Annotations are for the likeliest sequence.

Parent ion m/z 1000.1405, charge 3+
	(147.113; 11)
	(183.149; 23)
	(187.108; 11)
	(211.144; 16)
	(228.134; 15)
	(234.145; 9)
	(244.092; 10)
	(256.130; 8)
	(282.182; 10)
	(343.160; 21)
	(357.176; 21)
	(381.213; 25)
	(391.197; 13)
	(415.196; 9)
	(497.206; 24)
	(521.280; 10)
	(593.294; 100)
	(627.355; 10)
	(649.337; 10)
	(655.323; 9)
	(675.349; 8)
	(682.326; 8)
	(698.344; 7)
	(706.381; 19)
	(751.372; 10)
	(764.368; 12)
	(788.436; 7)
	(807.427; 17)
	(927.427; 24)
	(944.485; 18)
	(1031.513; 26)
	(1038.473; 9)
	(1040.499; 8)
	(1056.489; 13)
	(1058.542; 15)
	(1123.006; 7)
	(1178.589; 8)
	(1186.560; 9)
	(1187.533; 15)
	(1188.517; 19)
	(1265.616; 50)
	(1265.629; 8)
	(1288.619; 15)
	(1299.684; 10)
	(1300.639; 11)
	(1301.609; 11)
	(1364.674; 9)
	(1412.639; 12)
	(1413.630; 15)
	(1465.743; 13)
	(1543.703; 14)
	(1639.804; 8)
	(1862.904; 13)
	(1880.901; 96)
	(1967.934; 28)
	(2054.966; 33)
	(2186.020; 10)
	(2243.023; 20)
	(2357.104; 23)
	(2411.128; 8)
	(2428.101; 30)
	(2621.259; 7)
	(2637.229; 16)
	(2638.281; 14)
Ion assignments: {"y1": 147.113, "y2": 234.145, "y3": 381.213, "y5": 593.294, "y6": 706.381, "y7": 807.427, "y8": 944.485, "y9": 1031.513, "y10": 1178.589, "y11": 1265.616, "y12": 1364.674, "y13": 1465.743, "y15": 1639.804, "y18": 1880.901, "y21": 2186.020, "y22": 2243.023, "y23": 2357.104, "y24": 2428.101, "y26": 2638.281, "b2": 187.108, "b21": 1967.934, "b22": 2054.966, "y18-H2O": 1862.904, "y24-NH3": 2411.128, "y26-NH3": 2621.259, "b3-H2O": 256.130, "b4-H2O": 343.160, "b10-NH3": 927.427, "internal-PI-CO": 183.149, "internal-PI": 211.144, "internal-PIA": 282.182}
Call: VSSSPIANGMSSPSGSSTVSFSHTLPDFSK
ID confidence: very high, 99%
Modified residues: none | Chemical formula: C128H200N34O47S | Precursor mass error: -1.0 ppm | Intensity explained: 64% | Backbone bonds with an ion: 20 of 29 | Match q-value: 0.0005 | Measured neutral mass: 2997.400 Da

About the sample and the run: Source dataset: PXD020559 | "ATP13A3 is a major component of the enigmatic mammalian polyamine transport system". Species sampled: Cricetulus griseus. The study asks why mutant Chinese hamster ovary cells (CHO-MG) take up less polyamine and resist the polyamine synthesis inhibitor MGBG. Label-free membrane proteomics compared four biological replicates each of wild-type CHO and CHO-MG cells, alongside genome sequencing and knockdown or complementation of ATP13A3. Sample conditions: strain: CHO cells; material: cells; extract: membrane fraction. The proteins underwent trypsin digestion. The instrument was Q Exactive HF. Peaks come from MaxQuant's processed lists, in which most multiply charged fragments are given as 1+.